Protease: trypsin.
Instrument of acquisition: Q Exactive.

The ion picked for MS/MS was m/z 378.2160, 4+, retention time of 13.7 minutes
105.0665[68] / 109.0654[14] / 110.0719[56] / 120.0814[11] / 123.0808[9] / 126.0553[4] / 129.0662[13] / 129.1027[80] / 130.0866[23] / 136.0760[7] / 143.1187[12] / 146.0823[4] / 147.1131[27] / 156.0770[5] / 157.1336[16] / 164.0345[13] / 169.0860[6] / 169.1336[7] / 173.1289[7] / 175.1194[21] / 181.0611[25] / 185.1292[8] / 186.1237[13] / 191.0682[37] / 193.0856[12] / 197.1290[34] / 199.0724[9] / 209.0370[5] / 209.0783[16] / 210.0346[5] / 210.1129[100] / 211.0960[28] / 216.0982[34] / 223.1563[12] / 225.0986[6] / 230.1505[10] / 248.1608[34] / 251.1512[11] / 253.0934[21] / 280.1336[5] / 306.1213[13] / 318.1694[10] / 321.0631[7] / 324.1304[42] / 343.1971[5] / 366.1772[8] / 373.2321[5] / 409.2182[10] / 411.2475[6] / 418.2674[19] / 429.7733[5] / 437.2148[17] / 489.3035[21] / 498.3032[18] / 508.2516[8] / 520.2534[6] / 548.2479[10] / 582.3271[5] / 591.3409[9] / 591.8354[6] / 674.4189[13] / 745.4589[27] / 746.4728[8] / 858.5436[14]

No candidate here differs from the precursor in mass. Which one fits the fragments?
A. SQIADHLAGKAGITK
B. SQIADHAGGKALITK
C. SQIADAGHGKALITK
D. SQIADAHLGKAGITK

A
Matches (b and y ions) = 12 for A, 7 for B, 5 for C and 8 for D.

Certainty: 0.99
What each peak is: {"110.07": "imm(H)", "129.10": "y1-H2O", "130.09": "y1-NH3", "147.11": "y1", "199.07": "b2-NH3", "216.10": "b2", "230.15": "y2-H2O", "248.16": "y2", "324.13": "internal ADH", "343.20": "internal AGIT", "366.18": "internal DHL", "373.23": "y8^2", "418.27": "y4", "429.77": "y9^2", "437.21": "internal IADH", "489.30": "y5", "498.30": "y10^2", "582.33": "y12-H2O^2", "591.34": "y12^2", "674.42": "y7", "745.46": "y8", "858.54": "y9"}